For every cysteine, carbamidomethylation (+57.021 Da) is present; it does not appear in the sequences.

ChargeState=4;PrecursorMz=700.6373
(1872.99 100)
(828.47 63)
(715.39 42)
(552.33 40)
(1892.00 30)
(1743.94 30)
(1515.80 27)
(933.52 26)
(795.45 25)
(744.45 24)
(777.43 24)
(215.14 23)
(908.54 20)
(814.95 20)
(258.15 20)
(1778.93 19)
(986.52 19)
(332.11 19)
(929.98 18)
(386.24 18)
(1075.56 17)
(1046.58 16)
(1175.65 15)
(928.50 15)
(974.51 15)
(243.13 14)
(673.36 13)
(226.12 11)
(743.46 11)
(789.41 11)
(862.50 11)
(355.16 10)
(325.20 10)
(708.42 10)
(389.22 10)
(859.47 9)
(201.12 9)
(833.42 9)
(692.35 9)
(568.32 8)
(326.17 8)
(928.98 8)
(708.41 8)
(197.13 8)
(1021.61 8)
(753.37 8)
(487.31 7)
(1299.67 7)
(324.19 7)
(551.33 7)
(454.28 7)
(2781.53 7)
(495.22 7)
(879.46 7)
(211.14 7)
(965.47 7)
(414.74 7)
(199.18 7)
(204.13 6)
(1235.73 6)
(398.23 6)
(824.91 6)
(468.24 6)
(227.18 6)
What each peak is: {"internal LT-H2O": 197.13, "internal IL-CO": 199.18, "internal SI": 201.12, "y2+": 204.13, "internal LT": 215.14, "internal IL": 227.18, "internal GSI": 258.15, "b3+": 325.20, "b8-H2O++": 389.22, "b8++": 398.23, "y7++": 414.74, "y4+": 454.28, "b5+": 552.33, "y5+": 568.32, "b7+": 708.42, "y6+": 715.39, "b8-H2O+": 777.43, "b8+": 795.45, "y14-NH3++": 824.91, "y7+": 828.47, "y14++": 833.42, "b9+": 908.54, "b17-NH3++": 928.50, "b10+": 1021.61, "y18++": 1046.58, "b12+": 1235.73, "y11+": 1299.67, "b16+": 1743.94, "y15+": 1778.93, "b17+": 1872.99, "y16+": 1892.00}
Peptide candidates:
- RPALNVGSILLTHQENEVLFNHLGK (near certain, 99%)
Formula: C125H203N37O36 | Calculated mass: 2798.5191 Da | Mass error: +0.3 ppm | Matched intensity: 59% | From protein: WASP like actin nucleation promoting factor b (waslb, Q6NYX7) | Protein positions: 9-33 | Precursor neutral mass: 2798.520 Da

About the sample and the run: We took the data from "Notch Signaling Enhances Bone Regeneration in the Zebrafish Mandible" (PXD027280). This one is from Danio rerio. Sample details: material: regenerating mandible tissue. Proteolysis: trypsin. Data acquired on Q Exactive HF. Charge deconvolution was applied to those fragments whose charge was readable.